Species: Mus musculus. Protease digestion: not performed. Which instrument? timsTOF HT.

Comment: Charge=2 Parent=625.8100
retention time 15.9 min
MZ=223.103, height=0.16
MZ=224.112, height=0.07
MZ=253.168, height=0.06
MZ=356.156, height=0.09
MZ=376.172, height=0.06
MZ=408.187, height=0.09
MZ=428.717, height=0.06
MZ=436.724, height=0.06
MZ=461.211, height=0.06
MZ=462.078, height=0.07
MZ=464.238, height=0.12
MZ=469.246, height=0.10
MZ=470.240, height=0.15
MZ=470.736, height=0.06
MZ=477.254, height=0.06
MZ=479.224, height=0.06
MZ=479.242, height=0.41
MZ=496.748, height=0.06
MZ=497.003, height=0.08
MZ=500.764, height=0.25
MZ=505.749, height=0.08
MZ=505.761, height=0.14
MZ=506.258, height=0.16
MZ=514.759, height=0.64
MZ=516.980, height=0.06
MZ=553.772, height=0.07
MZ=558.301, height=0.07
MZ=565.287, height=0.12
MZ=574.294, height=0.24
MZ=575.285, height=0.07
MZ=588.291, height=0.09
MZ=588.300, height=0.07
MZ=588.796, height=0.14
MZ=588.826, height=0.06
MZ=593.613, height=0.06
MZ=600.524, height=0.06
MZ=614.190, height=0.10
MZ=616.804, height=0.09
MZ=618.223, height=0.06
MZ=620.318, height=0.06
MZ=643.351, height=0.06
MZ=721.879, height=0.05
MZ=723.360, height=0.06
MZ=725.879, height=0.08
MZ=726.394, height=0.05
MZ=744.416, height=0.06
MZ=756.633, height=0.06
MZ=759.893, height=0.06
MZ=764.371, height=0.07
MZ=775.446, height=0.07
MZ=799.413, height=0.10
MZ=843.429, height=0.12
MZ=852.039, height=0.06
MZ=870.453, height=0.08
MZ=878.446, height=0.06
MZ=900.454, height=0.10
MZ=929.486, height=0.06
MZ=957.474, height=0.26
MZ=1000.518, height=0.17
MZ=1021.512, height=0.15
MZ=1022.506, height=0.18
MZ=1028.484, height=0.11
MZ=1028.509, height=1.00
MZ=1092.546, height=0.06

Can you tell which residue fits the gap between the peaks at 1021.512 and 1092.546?
The separation is 71.034, consistent with alanine (A) at residue mass 71.037.

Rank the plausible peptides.
TGAGSIREAGGAFG (confidence 0.99)

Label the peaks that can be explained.
356.156: b5-H2O, 408.187: y5, 470.240: b11-H2O(2+), 479.224: y6, 479.242: b11(2+), 505.749: b12-H2O(2+), 514.759: b12(2+), 575.285: y13(2+), 588.291: b13(2+), 616.804: precursor-H2O(2+), 643.351: b7, 764.371: y8, 843.429: b9, 900.454: b10, 957.474: b11, 1000.518: a12, 1021.512: y11, 1022.506: y11 M+1, 1028.509: b12, 1092.546: y12

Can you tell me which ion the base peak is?
m/z 1028.509 is identified as b12, representing the first 12 residues (TGAGSIREAGGA), charge 1+.

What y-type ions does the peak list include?
y5, y6, y8, y11, y12 and y13.